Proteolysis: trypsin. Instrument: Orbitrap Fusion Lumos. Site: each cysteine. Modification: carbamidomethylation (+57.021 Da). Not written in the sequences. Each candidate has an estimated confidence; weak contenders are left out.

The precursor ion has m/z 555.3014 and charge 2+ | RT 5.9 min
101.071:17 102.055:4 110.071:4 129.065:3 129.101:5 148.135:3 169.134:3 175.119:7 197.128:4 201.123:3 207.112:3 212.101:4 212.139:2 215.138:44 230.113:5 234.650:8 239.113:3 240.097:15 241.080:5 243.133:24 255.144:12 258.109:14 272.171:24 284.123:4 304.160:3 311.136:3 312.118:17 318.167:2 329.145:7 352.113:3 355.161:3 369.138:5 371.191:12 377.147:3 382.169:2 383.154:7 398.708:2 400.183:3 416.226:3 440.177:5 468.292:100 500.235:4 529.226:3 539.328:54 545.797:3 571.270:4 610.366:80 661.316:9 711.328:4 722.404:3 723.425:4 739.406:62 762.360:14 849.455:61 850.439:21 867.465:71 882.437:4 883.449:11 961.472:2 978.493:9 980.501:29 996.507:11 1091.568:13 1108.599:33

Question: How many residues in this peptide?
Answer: It has 10 residues.

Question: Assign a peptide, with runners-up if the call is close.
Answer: LEQEAAPVPR
Match confidence: 0.99

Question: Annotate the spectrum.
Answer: 101.07 immonium Q; 102.06 immonium E; 169.13 internal-PV-CO; 175.12 y1; 197.13 internal-PV; 215.14 a2; 230.11 internal-EQ-CO; 240.10 internal-EQ-H2O; 243.13 b2; 255.14 y2-NH3; 258.11 internal-EQ; 272.17 y2; 311.14 internal-QEA-H2O; 329.15 internal-QEA; 371.19 b3; 400.18 internal-QEAA; 468.29 y4; 500.24 b4; 539.33 y5; 571.27 b5; 610.37 y6; 739.41 y7; 849.46 y8-H2O; 850.44 y8-NH3; 867.47 y8; 978.49 y9-H2O; 996.51 y9

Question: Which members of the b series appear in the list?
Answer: b2, b3, b4 and b5.